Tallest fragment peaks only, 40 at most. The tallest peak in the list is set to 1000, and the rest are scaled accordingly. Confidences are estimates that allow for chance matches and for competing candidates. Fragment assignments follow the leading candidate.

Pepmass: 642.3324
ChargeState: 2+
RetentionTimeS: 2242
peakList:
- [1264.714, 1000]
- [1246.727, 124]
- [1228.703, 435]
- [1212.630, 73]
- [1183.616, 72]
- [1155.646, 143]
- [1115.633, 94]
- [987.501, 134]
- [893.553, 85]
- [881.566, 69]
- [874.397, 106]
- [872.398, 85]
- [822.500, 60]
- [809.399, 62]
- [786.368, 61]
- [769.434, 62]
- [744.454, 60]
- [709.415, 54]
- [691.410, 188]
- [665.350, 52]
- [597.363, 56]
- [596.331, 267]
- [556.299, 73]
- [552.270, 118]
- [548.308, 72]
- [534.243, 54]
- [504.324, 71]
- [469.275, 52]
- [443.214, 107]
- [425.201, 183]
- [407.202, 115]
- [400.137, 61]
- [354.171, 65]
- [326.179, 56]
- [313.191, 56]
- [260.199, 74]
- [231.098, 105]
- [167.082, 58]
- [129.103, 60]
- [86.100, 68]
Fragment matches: none made
Best match: unassigned
Neutral mass: 1282.650 Da

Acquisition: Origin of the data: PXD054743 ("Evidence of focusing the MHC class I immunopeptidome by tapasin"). The biological source of the sample is Homo sapiens. Enzyme field: none; sample not digested. Spectrometer: TripleTOF 5600.